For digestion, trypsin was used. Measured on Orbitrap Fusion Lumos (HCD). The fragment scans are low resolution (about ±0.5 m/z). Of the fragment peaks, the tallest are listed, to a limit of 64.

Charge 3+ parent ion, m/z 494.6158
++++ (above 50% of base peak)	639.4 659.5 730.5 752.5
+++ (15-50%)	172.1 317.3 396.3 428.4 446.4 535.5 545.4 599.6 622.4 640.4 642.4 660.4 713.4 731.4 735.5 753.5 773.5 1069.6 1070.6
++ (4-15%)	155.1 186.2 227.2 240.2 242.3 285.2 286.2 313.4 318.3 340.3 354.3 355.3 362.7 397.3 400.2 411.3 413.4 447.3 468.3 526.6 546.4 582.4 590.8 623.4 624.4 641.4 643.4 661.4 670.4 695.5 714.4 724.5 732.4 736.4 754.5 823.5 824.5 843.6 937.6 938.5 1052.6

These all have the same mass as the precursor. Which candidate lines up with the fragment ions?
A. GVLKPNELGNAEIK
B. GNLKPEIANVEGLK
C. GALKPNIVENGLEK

GNLKPEIANVEGLK, labeled B. Matching b and y ions: 0 for A, 16 for B and 3 for C.

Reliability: 99%
Annotated peaks:
| m/z | ion |
|---|---|
| 659.5 | y6 |
| 639.4 | b6 |
| 730.5 | y7 |
| 752.5 | b7 |
| 446.4 | y4 |
| 660.4 | y6 13C |
| 545.4 | y5 |
| 317.3 | y3 |
| 640.4 | b6 13C |
| 731.4 | y7 13C |
| 1069.6 | y10 |
| 753.5 | b7 13C |
| 535.5 | y10++ |
| 622.4 | b6-NH3 |
| 599.6 | y11++ |
| 172.1 | b2 |
| 642.4 | y6-NH3 |
| 735.5 | b7-NH3 |
| 428.4 | y4-H2O |
| 396.3 | b4-NH3 |
| 1070.6 | y10 13C |
| 546.4 | y5 13C |
| 937.6 | b9 |
| 447.3 | y4 13C |
| 823.5 | b8 |
| 285.2 | b3 |
| 843.6 | y8 |
| 242.3 | y2-H2O |
| 400.2 | y11+++ |
| 643.4 | y6-NH3 13C |
| 623.4 | b6-NH3 13C |
| 155.1 | b2-NH3 |
| 938.5 | b9 13C |
| 736.4 | b7-NH3 13C |
| 1052.6 | y10-NH3 |
| 824.5 | b8 13C |
| 397.3 | b4-NH3 13C |
| 413.4 | b4 |